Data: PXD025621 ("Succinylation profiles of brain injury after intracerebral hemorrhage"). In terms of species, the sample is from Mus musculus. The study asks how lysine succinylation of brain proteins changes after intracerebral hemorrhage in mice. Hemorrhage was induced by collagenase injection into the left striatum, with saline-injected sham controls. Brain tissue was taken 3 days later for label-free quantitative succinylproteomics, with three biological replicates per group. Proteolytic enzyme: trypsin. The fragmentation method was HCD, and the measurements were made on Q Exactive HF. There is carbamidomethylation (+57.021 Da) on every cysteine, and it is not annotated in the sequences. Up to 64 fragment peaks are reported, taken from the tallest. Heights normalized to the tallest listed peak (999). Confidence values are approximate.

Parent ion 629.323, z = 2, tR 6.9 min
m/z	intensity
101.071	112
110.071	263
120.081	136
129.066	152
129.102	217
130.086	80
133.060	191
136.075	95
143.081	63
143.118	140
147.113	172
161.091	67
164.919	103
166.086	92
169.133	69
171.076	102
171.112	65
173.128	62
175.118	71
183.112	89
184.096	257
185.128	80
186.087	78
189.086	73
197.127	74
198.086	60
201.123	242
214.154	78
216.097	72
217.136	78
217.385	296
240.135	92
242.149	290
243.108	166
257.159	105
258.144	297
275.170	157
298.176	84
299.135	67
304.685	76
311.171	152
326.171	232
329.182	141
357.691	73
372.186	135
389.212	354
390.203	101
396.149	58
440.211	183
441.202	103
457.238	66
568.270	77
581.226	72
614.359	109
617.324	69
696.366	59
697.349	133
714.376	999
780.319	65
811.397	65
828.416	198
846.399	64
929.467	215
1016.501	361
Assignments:
mz,ion
101.071,a2
129.066,b2
129.102,y1-H2O
130.086,y1-NH3
143.118,int(GI-CO)
147.113,y1
161.091,int(ST-CO)
171.076,int(ST-H2O)
171.112,int(GI)
173.128,int(IS-CO)
183.112,int(IS-H2O)
189.086,int(ST)
198.086,int(TN-H2O)
201.123,int(IS)
214.154,a3
216.097,int(TN)
242.149,b3
243.108,int(NQ)
257.159,y2-H2O
258.144,y2-NH3
275.170,y2
298.176,int(PK(succ)-CO)
311.171,b4-H2O
326.171,int(PK(succ))
329.182,b4
357.691,y5++
372.186,y3-NH3
389.212,y3
440.211,int(NPK(succ))
568.270,int(PK(succ)NQ)
617.324,y4
697.349,y5-NH3
714.376,y5
811.397,y6-NH3
828.416,y6
929.467,y7
1016.501,y8
Assignment: AGISTNPK(succ)NQK, secure
Elemental formula: C52H88N16O20
From protein: Thioredoxin reductase 2, mitochondrial (Txnrd2, Q9JLT4)
Order not fixed by the main ion series: A1-G2